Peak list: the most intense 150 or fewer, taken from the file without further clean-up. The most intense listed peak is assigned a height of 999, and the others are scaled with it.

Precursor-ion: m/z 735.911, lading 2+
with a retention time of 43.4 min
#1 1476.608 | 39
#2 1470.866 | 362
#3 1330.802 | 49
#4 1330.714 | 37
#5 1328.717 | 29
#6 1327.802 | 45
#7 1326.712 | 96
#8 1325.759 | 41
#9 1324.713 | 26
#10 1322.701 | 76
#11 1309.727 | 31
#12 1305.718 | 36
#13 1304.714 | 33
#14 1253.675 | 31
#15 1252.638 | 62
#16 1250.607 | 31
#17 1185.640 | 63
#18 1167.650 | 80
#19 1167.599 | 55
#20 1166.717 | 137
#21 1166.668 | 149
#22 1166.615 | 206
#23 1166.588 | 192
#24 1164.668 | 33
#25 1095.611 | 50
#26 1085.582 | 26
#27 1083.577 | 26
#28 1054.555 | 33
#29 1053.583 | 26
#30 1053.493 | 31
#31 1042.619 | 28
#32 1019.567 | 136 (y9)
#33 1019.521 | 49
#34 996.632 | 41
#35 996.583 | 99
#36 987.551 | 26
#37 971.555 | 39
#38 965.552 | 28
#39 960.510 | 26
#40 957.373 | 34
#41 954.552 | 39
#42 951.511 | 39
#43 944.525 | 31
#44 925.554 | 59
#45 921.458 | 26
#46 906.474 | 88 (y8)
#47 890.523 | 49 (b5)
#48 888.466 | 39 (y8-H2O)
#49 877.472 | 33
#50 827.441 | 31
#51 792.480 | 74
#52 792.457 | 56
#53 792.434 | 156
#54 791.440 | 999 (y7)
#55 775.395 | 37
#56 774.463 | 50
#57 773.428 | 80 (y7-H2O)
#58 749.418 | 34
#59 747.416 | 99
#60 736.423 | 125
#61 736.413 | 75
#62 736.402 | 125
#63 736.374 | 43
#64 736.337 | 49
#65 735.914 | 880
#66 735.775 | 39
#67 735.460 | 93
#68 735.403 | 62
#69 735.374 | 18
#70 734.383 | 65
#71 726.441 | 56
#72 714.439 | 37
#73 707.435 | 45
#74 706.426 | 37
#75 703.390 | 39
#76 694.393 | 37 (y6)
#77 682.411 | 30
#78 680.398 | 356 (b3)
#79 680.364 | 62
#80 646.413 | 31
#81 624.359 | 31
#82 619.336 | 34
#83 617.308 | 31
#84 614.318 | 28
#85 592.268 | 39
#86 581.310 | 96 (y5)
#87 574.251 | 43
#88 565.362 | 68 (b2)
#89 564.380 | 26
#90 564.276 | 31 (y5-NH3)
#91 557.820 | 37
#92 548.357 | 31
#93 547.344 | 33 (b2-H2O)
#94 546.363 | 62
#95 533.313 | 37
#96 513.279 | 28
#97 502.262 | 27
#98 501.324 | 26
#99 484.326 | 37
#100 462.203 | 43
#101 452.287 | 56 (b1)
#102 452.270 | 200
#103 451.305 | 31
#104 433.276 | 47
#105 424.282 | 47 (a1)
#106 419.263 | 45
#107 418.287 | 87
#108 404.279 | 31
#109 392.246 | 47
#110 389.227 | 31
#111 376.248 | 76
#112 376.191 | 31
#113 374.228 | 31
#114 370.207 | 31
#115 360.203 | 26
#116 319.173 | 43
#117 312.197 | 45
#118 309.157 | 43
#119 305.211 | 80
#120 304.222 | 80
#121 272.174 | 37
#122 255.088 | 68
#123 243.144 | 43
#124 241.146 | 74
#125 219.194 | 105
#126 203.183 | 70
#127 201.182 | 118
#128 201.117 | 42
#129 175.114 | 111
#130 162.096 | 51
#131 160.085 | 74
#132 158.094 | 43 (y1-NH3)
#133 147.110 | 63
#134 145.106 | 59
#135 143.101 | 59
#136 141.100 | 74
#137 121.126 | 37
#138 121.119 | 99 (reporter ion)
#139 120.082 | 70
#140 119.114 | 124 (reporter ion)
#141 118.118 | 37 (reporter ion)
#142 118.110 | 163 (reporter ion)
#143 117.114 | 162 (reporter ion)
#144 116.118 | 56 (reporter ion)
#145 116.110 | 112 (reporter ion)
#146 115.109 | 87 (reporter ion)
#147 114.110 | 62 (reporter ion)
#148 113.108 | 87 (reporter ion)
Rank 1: (+304.21)-FLDPITGTFR 99%
Modifications: an iTRAQ 8-plex tag on the N-terminus
Molecular formula: C62[13C]7H107N16[15N]O18
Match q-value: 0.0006
Protein: Ubiquitin carboxyl-terminal hydrolase 8 (Usp8, Q80U87)
Taxon: Mus musculus
Order not shown by the fragments: T6-R10

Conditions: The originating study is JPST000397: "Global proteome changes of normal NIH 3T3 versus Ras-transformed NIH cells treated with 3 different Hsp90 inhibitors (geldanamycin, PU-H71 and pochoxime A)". Material from Mus musculus was analysed. Conditions of this sample: material: cultured fibroblast cells; time: 24 h treatment; medium: DMEM with 10% fetal bovine serum; mixed in run: normal NIH-3T3 and Ras-transformed NIH-3T3 cells treated with vehicle (DMSO), geldanamycin, PU-H71 or pochoxime A. The digesting enzyme was trypsin. Tandem mass spectra were obtained on TripleTOF 5600.